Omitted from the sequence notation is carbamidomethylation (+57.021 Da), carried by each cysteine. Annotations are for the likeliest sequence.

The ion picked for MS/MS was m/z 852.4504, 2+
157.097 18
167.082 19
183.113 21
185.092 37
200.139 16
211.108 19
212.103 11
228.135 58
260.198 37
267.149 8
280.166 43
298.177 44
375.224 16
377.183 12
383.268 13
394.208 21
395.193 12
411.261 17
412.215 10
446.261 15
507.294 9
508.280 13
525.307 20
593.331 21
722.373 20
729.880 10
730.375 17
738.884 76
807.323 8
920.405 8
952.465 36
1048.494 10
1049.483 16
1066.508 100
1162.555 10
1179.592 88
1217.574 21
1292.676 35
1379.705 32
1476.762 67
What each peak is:
157.097: internal-PS-CO
167.082: internal-PS-H2O
185.092: internal-PS
200.139: a2
211.108: b2-NH3
212.103: internal-NP
228.135: b2
260.198: y2
280.166: internal-PSL-H2O
298.177: internal-PSL
375.224: y3
394.208: b4-H2O
395.193: b4-NH3
411.261: internal-PSLL
446.261: y4
507.294: b5-H2O
508.280: b5-NH3
525.307: b5
593.331: y5
722.373: y6
729.880: y13-H2O^2
730.375: y13-NH3^2
738.884: y13^2
952.465: y8
1048.494: y9-H2O
1049.483: y9-NH3
1066.508: y9
1162.555: y10-NH3
1179.592: y10
1292.676: y11
1379.705: y12
1476.762: y13
Candidates, best first:
  INPSLLNTEEFADLK [0.99]
Calculated mass: 1702.8778 Da; Mass error: +5.0 ppm; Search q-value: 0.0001

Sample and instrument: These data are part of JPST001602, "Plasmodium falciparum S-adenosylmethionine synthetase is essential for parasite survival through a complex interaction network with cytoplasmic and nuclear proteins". The sample: organism: Plasmodium falciparum; strain: NF54; extract: streptavidin pull-down of biotinylated proteins; method: nanoLC-MS/MS Orbitrap Exploris 480 DDA positive mode. For digestion, trypsin was used. Fragmented using HCD.